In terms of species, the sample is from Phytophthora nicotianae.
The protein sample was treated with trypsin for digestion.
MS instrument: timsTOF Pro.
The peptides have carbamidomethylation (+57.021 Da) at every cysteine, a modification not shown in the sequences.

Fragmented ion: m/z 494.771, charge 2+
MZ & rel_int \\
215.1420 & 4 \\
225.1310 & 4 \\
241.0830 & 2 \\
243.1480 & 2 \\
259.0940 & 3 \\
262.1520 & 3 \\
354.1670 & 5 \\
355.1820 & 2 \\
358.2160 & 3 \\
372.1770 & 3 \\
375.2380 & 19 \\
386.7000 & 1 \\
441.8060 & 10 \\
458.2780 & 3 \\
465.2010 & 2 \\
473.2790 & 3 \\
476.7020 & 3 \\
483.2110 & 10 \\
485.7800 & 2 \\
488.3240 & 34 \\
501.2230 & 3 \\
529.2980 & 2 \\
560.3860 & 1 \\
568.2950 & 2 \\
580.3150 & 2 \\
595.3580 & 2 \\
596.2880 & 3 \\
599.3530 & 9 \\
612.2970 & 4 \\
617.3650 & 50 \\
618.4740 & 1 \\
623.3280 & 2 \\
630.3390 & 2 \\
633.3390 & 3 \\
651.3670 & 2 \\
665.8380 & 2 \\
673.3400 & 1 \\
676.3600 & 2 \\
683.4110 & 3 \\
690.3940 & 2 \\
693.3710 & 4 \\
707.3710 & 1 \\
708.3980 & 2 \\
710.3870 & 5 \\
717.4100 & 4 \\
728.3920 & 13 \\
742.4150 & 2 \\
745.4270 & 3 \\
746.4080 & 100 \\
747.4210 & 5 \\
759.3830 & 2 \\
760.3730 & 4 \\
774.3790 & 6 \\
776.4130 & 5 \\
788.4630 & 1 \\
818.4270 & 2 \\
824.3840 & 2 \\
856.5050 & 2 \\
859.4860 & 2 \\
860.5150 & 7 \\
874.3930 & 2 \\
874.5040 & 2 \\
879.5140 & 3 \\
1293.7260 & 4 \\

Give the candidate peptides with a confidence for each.
1. ELQ[+0.9840]EIISR (99%)

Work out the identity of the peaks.
a2 = 215.1420, int(Q[+0.9840]E-H2O) = 241.0830, int(Q[+0.9840]E) = 259.0940, y2 = 262.1520, b3-H2O = 354.1670, y3-NH3 = 358.2160, b3 = 372.1770, y3 = 375.2380, b4-H2O = 483.2110, y4 = 488.3240, b4 = 501.2230, b5-H2O = 596.2880, y5-H2O = 599.3530, y5 = 617.3650, y6-H2O = 728.3920, y6 = 746.4080, y7 = 859.4860